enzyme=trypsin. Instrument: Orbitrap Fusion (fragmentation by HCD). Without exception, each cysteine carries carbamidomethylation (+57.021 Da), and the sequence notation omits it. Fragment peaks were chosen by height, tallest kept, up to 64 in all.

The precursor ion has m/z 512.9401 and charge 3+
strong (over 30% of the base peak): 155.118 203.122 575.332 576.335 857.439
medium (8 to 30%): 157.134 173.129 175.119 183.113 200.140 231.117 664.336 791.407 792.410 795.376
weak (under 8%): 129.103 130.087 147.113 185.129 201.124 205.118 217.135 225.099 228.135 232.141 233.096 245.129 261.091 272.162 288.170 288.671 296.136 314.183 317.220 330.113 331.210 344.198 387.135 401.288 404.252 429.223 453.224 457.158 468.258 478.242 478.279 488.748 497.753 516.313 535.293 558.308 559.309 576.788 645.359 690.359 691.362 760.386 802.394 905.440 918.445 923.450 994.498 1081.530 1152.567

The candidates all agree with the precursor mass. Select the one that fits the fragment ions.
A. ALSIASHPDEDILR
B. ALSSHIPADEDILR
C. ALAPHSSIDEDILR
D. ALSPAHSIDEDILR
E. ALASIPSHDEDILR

A, which is ALSIASHPDEDILR. Ion types: b and y; matched: 14 for A, 7 for B, 7 for C, 8 for D and 7 for E.

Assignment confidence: very high
Fragment matches: 157.134 a2, 175.119 y1, 185.129 b2, 272.162 b3, 401.288 y3, 429.223 y7++, 488.748 y8-H2O++, 497.753 y8++, 516.313 y4, 576.788 y10++, 645.359 y5, 760.386 y6, 857.439 y7, 994.498 y8, 1081.530 y9, 1152.567 y10
Probable second peptide in the scan: NLMEMSGIK (2+), giving 147.113 y1, 228.135 b2, 317.220 y3, 404.252 y4, 535.293 y5, 664.336 y6, 795.376 y7